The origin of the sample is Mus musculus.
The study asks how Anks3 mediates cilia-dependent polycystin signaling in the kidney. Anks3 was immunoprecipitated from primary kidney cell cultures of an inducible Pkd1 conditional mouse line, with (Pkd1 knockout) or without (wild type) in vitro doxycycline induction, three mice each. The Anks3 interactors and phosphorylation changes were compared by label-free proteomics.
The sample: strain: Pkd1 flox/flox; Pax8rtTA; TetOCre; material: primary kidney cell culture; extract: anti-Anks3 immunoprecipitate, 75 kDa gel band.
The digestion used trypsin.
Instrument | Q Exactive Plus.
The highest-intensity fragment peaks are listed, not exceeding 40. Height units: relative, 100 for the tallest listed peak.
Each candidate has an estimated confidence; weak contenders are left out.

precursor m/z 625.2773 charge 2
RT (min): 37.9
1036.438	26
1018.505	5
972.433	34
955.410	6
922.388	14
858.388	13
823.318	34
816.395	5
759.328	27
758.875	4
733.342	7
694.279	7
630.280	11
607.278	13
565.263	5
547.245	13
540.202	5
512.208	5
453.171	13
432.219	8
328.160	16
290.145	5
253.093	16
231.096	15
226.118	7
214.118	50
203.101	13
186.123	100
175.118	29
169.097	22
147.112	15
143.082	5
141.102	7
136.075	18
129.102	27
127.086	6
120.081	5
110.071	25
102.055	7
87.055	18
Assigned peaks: 175.118 (y(1)), 290.145 (y(2)), 432.219 (y(4)), 547.245 (y(5)), 694.279 (y(6)), 823.318 (y(7)), 922.388 (y(8)), 1036.438 (y(9)), 214.118 (b(2)), 328.160 (b(3)), 630.280 (y(6)-CH4SO), 759.328 (y(7)-CH4SO), 858.388 (y(8)-CH4SO), 972.433 (y(9)-CH4SO), 87.055 (a(1)), 186.123 (a(2)), 143.082 (int. AA), 102.055 (E immonium)
Candidate: NVNVEM(+15.99)DAADR
Reliability: 99%
Alternatives: nothing close
PTMs: oxidation on M6
Calculated monoisotopic mass: 1248.5405 Da
Error: -0.3 ppm
Cleavages seen: 8 of 10
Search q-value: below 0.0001
Protein: GATOR2 complex protein WDR59 (Wdr59, Q8C0M0)
Protein positions: 404-414
Order taken from the database: N1-V2